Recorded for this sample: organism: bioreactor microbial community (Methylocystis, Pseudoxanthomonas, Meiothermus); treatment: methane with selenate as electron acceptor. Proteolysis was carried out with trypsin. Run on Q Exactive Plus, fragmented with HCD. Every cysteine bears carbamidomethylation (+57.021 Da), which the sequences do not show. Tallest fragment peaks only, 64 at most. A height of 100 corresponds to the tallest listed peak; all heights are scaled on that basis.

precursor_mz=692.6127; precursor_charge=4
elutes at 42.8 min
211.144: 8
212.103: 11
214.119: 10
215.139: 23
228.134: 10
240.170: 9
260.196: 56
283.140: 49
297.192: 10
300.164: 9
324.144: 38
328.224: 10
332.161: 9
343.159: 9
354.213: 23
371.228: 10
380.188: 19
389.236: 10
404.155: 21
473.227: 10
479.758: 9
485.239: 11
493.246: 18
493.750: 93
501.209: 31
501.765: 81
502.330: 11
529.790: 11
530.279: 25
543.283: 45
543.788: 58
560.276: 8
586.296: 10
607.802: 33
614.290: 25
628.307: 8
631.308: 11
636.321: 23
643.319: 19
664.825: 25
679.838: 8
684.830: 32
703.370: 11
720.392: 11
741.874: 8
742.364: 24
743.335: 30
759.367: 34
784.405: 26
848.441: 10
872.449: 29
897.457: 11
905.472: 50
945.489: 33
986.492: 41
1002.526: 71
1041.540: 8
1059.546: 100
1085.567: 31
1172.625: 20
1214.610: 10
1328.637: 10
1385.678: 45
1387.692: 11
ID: WHVHAQINVEGGGPIIGPGQW[Dioxidation]IEIK
Posterior probability: 0.90
Could also be: none
Elemental formula: C127H191N35O35
Calculated monoisotopic mass: 2766.4242 Da
Intensity explained: 83%
From protein: Methane monooxygenase/ammonia monooxygenase subunit B (LMG27198_06180, A0A9W6GU36)
Neutral mass: 2766.422 Da
Stretches of unproven order: W1-H2, V3-H4, I24-K25
Peak annotations: y9 (1059.546); b8++ (493.750); y8++ (501.765); y8 (1002.526); b9++ M+1 (543.788); y2 (260.196); y7 (905.472); internal PGQ (283.140); b13 (1385.678); b9++ (543.283); b8 (986.492); b2 (324.144); b6 (759.367); b10++ (607.802); b13-NH3++ (684.830); b9 (1085.567); internal PGQW[Dioxidation] (501.209); internal PGQW[Dioxidation]IE (743.335); b7 (872.449); y9++ (530.279); b12++ (664.825); internal PGQW[Dioxidation]I (614.290); b11++ (636.321); internal GQW[Dioxidation] (404.155); y10 (1172.625); b6++ (380.188); y8-NH3++ (493.246); y4 (502.330); b8-NH3++ (485.239); internal GGP (212.103); y5-NH3 (703.370); y5 (720.392); b5 (631.308); y6 (848.441); internal IN (228.134); y3 (389.236); y3-H2O (371.228); b10 (1214.610); internal NV (214.119); b12 (1328.637); internal NVE (343.159); internal W[Dioxidation]I (332.161); b4 (560.276); b14++ (741.874); y9-H2O (1041.540); internal PI (211.144)